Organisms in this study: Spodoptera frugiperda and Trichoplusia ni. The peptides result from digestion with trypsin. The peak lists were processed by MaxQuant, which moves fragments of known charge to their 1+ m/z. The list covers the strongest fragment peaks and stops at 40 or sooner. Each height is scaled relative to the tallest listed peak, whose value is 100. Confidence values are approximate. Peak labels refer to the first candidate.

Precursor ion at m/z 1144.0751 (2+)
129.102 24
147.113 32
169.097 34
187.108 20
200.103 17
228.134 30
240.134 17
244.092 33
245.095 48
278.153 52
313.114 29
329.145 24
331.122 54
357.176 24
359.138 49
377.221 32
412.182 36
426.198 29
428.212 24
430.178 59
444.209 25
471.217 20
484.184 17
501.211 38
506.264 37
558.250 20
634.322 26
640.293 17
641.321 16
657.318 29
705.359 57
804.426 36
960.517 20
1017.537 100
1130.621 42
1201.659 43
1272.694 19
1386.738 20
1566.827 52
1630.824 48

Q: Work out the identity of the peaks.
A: [(147.113, "y1"), (278.153, "y2"), (377.221, "y3"), (506.264, "y4"), (634.322, "y5"), (705.359, "y6"), (804.426, "y7"), (960.517, "y9"), (1017.537, "y10"), (1130.621, "y11"), (1201.659, "y12"), (1272.694, "y13"), (1386.738, "y14"), (1630.824, "y16"), (187.108, "b2"), (657.318, "b7"), (129.102, "y1-H2O"), (1566.827, "y16-CH4SO"), (169.097, "b2-H2O"), (240.134, "b3-H2O"), (412.182, "b5-H2O"), (640.293, "b7-NH3"), (200.103, "internal AQ"), (228.134, "internal LN"), (244.092, "internal AGD"), (245.095, "internal PM(ox)"), (329.145, "internal AQE"), (331.122, "internal SAGD"), (357.176, "internal QEV"), (359.138, "internal NPM(ox)"), (428.212, "internal VAQE"), (430.178, "internal PM(ox)NA"), (501.211, "internal PM(ox)NAA")]

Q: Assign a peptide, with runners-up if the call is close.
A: VSAGDLNPM(ox)NAAIGGVVAQEVMK (confidence 0.99)

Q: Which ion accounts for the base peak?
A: m/z 1017.537 represents y10, namely the last 10 residues (GGVVAQEVMK), charge 1+.

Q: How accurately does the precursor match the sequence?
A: theoretical_mz=1144.0747; error=+0.4 ppm.

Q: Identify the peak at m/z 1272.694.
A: The annotation at m/z 1272.694 is y13, which stands for the last 13 residues (AAIGGVVAQEVMK), charge 1+.

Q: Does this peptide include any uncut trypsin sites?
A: None present.